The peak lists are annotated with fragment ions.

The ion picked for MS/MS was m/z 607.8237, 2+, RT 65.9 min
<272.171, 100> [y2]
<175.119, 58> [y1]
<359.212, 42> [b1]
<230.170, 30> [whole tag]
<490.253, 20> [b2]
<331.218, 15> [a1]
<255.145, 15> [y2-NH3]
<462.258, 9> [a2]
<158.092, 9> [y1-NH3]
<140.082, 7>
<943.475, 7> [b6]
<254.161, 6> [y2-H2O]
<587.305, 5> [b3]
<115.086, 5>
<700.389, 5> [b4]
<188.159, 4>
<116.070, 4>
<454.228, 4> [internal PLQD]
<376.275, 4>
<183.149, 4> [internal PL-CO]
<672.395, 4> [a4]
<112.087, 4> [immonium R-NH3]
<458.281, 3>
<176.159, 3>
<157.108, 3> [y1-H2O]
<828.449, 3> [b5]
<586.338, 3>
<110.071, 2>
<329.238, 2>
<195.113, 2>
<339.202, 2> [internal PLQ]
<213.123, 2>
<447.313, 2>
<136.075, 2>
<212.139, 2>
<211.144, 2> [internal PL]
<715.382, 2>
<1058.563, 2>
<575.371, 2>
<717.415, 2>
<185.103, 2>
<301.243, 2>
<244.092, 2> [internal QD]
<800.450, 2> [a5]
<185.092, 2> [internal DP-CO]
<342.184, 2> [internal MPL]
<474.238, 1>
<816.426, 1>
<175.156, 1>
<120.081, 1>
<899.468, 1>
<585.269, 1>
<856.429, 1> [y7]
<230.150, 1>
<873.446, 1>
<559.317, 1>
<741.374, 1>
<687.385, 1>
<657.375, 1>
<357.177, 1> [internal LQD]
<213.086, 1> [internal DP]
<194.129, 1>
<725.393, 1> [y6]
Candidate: [+229.1629]-EMPLQDPR (0.99)
Molecular formula: C49[13C]4H88N13[15N]O16S; Theoretical neutral mass: 1213.6328 Da; Mass error: +0.0 ppm; Explained intensity: 82%; Bonds covered: 7 of 7; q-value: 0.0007; Source protein: Ubiquinol-cytochrome-c reductase complex assembly factor 3 (UQCC3, Q6UW78); Neutral mass: 1213.633 Da; Residues whose order the peaks leave open: none
Likely also present: [+229.1629]-EVQETTVTEGAAK[+229.1629], 3+, precursor 607.67. Ions: y1 376.275, y2 447.313, b2 458.281, y4 575.371, b3 586.338, b4 715.382, b5 816.426

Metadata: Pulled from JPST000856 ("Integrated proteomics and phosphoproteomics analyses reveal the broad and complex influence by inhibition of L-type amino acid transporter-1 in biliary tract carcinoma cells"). Derived from Homo sapiens. Cleavage enzyme: trypsin. What were the spectra measured on? Q Exactive.